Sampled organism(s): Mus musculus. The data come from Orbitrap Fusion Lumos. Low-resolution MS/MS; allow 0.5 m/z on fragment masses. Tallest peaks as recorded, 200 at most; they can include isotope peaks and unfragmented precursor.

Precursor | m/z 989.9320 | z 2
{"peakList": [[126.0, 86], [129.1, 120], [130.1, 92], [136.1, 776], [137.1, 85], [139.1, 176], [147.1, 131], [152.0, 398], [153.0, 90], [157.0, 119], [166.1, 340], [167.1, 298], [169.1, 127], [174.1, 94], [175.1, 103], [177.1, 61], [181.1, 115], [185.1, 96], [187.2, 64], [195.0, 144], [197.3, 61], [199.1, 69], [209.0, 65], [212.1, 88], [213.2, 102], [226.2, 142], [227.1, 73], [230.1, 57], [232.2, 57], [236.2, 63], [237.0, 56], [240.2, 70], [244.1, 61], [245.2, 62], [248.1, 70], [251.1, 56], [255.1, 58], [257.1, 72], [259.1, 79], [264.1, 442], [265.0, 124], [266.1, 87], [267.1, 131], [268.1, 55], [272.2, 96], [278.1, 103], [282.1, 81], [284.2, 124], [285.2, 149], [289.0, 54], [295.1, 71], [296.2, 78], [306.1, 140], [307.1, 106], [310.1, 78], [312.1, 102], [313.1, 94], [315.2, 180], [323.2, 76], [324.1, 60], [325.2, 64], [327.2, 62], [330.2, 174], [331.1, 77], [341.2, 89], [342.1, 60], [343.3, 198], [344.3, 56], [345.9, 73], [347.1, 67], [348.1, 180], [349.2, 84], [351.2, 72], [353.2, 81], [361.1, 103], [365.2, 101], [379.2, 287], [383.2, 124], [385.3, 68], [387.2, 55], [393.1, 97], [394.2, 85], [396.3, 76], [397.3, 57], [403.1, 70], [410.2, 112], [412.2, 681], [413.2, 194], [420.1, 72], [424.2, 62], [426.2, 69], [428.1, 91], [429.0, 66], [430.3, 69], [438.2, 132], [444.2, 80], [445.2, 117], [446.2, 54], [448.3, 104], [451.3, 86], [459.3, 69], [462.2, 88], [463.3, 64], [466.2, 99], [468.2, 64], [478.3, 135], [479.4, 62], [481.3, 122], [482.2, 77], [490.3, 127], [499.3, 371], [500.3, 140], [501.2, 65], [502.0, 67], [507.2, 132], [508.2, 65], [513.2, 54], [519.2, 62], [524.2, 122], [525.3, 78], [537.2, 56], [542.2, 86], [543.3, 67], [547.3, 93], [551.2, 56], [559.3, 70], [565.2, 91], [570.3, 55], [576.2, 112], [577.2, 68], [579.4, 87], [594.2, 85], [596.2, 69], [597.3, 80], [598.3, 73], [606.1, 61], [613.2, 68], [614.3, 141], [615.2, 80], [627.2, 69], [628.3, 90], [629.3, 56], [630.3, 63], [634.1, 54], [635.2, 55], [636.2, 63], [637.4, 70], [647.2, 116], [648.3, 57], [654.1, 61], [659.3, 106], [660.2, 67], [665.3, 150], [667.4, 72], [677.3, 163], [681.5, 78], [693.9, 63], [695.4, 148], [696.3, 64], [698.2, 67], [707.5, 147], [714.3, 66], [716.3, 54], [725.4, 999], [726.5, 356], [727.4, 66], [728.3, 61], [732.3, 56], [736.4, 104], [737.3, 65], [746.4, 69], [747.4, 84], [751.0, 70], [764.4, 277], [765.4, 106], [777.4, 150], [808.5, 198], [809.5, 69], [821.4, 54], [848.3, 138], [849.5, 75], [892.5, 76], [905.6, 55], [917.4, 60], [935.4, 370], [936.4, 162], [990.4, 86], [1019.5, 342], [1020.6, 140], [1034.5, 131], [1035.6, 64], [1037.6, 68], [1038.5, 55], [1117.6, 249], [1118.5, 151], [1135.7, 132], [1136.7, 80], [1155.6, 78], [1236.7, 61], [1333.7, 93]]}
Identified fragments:
129.1  y1-H2O
147.1  y1
264.1  b3-H3PO4
343.3  y3
379.2  b4-H3PO4
444.2  y4
507.2  b5-H3PO4
594.2  b6-H3PO4
628.3  y6
665.3  b7-H3PO4
725.4  y7
726.5  y7 13C
746.4  b7-NH3
764.4  b8-H3PO4
765.4  b8-H3PO4 13C
808.5  y8-H3PO4
1019.5  y10-H3PO4
1117.6  y10
First choice: S[+79.9663]PPDQSAVPNT[+79.9663]PPSTPVK
Conf.: 0.55
Alternatives: SPPDQS[+79.9663]AVPNT[+79.9663]PPSTPVK - 0.40
The peaks do not settle the modification site.
Protein's organism: Mus musculus; Measured neutral mass: 1977.849 Da